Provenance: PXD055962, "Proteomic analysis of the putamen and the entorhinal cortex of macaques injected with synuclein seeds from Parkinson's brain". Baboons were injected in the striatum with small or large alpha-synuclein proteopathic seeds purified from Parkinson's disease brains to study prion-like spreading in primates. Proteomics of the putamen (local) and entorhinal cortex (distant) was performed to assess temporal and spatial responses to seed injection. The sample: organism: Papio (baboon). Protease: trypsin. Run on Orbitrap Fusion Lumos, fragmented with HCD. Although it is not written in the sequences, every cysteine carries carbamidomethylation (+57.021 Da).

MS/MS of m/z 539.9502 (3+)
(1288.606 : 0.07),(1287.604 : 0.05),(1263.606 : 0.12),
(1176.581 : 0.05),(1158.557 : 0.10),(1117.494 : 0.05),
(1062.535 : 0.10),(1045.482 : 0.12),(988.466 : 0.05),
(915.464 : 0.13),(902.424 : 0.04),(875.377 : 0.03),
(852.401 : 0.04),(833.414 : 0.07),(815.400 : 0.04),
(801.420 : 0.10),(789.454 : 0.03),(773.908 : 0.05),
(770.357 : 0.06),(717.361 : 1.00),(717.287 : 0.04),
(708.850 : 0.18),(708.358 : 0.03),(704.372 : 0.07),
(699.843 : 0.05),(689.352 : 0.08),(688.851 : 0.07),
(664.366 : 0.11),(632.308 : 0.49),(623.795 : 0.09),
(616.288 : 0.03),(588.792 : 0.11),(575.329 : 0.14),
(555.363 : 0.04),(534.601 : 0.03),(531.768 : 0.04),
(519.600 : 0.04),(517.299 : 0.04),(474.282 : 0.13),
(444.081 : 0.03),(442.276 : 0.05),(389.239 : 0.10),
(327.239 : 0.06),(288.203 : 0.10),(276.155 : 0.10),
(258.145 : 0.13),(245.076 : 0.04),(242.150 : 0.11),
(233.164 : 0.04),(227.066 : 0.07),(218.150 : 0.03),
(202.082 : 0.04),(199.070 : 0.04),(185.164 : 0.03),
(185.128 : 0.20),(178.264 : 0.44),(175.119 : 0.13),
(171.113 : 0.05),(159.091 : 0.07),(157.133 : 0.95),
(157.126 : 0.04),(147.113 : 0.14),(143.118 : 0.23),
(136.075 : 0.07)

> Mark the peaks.
147.11: y1
276.16: y2
389.24: y3
517.30: y4
664.37: y5
801.42: y6
915.46: y7
1062.54: y8
531.77: y8 2+
1176.58: y9
588.79: y9 2+
1263.61: y10
632.31: y10 2+
688.85: y11 2+
717.36: y12 2+
773.91: y13 2+
185.13: b2
242.15: b3
258.15: y2-H2O
1158.56: y9-H2O
623.80: y10-NH3 2+
708.36: y12-H2O 2+
708.85: y12-NH3 2+
157.13: a2
143.12: int. LG-CO
171.11: int. LG
202.08: int. SN
689.35: y11 2+ isotope

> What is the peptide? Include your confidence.
ALGISNFNHFQIEK (99%)

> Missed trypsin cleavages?
There are none.

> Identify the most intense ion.
For m/z 717.361, the assignment is y12 2+: the last 12 residues (GISNFNHFQIEK), charge 2+.

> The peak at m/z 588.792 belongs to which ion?
At m/z 588.792: y9 2+, corresponding to the last 9 residues (NFNHFQIEK), charge 2+.